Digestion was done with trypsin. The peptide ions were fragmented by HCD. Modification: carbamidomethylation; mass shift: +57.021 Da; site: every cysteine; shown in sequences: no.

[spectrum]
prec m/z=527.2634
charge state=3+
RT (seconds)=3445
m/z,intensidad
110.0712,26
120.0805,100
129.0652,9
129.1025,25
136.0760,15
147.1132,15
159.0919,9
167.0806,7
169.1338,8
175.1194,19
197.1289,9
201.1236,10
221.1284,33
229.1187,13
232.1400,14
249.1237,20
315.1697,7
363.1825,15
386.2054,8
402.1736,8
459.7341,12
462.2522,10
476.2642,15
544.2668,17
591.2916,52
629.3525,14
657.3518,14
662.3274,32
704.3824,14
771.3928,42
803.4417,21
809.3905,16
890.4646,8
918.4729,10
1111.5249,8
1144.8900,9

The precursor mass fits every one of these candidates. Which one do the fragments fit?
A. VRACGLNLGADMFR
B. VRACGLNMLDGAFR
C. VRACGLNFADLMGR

Option: C; peptide: VRACGLNFADLMGR.

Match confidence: 0.99
Peaks accounted for:
175.12 → y1
232.14 → y2
363.18 → y3
476.26 → y4
591.29 → y5
662.33 → y6
809.39 → y7
544.27 → b5
657.35 → b6
771.39 → b7
386.21 → b7^2
918.47 → b8
459.73 → b8^2
120.08 → b2-NH3^2
629.35 → a6
890.46 → a8
201.12 → int. DL-CO
229.12 → int. DL